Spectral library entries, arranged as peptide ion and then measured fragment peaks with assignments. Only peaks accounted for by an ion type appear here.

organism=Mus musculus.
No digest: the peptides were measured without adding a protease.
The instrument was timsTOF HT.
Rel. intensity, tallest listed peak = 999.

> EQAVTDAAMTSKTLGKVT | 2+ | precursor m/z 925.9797
240.0958 | 318 (b2-H2O)
258.1078 | 507 (b2)
311.1360 | 284 (b3-H2O)
312.1238 | 174 (b3-NH3)
329.1465 | 356 (b3)
404.2524 | 307 (y4)
410.2075 | 700 (b4-H2O)
529.2593 | 817 (b5)
604.3334 | 318 (y12 2+)
644.2800 | 208 (b6)
746.4787 | 170 (y7)
788.9202 | 204 (y16-NH3 2+)
852.9600 | 174 (y17-NH3 2+)
857.4333 | 167 (b17-H2O 2+)
866.4654 | 325 (b17 2+)
866.9604 | 496 (b17 2+ isotope)
899.4095 | 231 (b9-H2O)
916.9728 | 999 (precursor-H2O 2+)
1018.4531 | 337 (b10)
1065.6012 | 231 (y10)
1429.6943 | 227 (b14-H2O)
How sure: almost certain

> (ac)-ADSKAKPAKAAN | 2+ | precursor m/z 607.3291
288.1203 | 60 (a3)
316.1127 | 209 (b3)
361.6983 | 75 (b7-H2O 2+)
403.2322 | 97 (y4)
470.2660 | 469 (b9 2+)
474.2675 | 58 (y5)
493.2930 | 629 (y10 2+)
496.7773 | 68 (b10-H2O 2+)
497.2699 | 86 (b10-NH3 2+)
505.7847 | 110 (b10 2+)
515.2451 | 290 (b5)
532.3007 | 90 (b11-H2O 2+)
541.3039 | 999 (b11 2+)
571.3212 | 451 (y6)
598.3202 | 293 (precursor-H2O 2+)
598.8154 | 808 (precursor-NH3 2+)
643.3406 | 516 (b6)
699.4131 | 191 (y7)
740.3922 | 73 (b7)
770.4537 | 477 (y8)
How sure: almost certain